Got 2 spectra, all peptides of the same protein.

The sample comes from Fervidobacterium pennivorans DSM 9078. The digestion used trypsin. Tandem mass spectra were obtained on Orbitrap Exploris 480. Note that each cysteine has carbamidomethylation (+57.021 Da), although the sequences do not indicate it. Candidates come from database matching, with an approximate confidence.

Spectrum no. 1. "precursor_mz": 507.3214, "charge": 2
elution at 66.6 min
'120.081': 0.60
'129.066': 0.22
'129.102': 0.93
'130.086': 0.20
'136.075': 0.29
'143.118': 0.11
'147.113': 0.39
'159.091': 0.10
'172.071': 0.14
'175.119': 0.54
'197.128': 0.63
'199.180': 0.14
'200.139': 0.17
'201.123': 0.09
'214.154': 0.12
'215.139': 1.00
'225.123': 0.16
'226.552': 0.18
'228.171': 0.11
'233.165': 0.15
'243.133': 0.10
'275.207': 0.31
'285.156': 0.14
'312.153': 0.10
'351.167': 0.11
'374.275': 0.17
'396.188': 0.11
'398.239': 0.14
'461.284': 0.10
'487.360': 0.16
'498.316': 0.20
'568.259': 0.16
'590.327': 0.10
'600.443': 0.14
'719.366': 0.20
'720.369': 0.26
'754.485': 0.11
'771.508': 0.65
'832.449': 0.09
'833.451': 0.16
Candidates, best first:
#1 EIGNLLVKK: 0.99
Ions assigned: 129.10 y(1)-H2O+, 130.09 y(1)-NH3+, 147.11 y(1)+, 215.14 a(2)+, 225.12 b(2)-H2O+, 243.13 b(2)+, 275.21 y(2)+, 285.16 int IGN, 374.28 y(3)+, 396.19 b(4)-H2O+, 398.24 int IGNL, 487.36 y(4)+, 498.32 parent-H2O++, 600.44 y(5)+, 754.49 y(7)-NH3+, 771.51 y(7)+

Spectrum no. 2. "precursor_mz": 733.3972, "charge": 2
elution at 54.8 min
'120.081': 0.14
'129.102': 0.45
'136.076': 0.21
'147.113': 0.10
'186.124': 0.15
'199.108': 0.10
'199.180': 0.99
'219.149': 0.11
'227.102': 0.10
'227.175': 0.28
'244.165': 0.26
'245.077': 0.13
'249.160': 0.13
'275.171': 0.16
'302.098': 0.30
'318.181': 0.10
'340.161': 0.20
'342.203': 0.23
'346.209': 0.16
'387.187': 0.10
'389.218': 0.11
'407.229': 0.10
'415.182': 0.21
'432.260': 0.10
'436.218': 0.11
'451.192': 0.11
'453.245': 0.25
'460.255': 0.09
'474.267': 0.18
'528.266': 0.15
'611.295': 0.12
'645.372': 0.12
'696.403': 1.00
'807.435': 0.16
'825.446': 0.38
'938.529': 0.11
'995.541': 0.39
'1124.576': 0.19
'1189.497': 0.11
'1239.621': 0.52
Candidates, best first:
#1 IIDEGIEPGGQLPK: 0.99
Ions assigned: 129.10 y(1)-H2O+, 147.11 y(1)+, 199.11 int EP-CO, 199.18 a(2)+, 227.10 int EP, 227.18 b(2)+, 244.17 y(2)+, 245.08 int DE, 302.10 int DEG, 340.16 int PGGQ, 342.20 b(3)+, 415.18 int IDEG, 453.25 int PGGQL, 528.27 b(5)+, 696.40 y(7)+, 807.44 y(8)-H2O+, 825.45 y(8)+, 938.53 y(9)+, 1239.62 y(12)+

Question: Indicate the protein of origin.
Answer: Thioredoxin reductase (Ferpe_0870, H9UBU1).

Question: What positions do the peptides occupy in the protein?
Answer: IIDEGIEPGGQLPK (35-48), EIGNLLVKK (67-75).

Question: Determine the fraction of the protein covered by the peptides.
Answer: Sequence coverage: 23/618 residues, 4%.